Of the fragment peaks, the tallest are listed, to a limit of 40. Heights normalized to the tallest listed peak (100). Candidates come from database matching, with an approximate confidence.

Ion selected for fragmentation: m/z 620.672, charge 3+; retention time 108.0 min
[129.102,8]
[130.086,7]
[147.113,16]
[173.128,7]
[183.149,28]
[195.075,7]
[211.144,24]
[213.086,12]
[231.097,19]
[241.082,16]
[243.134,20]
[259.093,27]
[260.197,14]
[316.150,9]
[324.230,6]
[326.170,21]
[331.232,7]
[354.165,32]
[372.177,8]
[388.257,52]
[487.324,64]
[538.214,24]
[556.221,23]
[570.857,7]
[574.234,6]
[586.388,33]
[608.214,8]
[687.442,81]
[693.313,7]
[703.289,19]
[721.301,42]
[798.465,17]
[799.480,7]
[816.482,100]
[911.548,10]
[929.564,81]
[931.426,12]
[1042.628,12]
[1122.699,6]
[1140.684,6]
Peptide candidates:
- EEISDFPLLETVVGAIK (0.99)
Elemental formula: C85H138N18O28
Calculated mass: 1858.9928 Da
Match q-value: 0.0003
Protein match: Uncharacterized protein (SMACR_05542, A0A8S9A1P9)
Position in protein: 282-298
Taxon: Sordaria macrospora
Observed mass: 1858.994 Da
Termini: one end was not made by the enzyme
Stretches of unproven order: S4-D5, P7-L8
Peaks accounted for: 129.10: y1-18 | 130.09: y1-17 | 147.11: y1 | 183.15: internal-PL-28 | 211.14: internal-PL | 231.10: a2 | 241.08: b2-18 | 243.13: internal-EI | 259.09: b2 | 260.20: y2 | 316.15: internal-ISD | 324.23: internal-PLL | 331.23: y3 | 354.17: b3-18 | 372.18: b3 | 388.26: y4 | 487.32: y5 | 556.22: b5-18 | 574.23: b5 | 586.39: y6 | 687.44: y7 | 693.31: a6 | 703.29: b6-18 | 721.30: b6 | 798.47: y8-18 | 816.48: y8 | 911.55: y9-18 | 929.56: y9 | 931.43: b8

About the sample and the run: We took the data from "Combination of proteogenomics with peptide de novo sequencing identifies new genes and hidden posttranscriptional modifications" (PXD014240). Species: Sordaria macrospora. Conditions of this sample: strain: R19027 (wild type); genotype: wild type; genome: PRJNA391581; material: mycelium; time: 7 days; medium: BMM liquid medium; method: trypsin digestion, pH 8. Proteolysis: trypsin.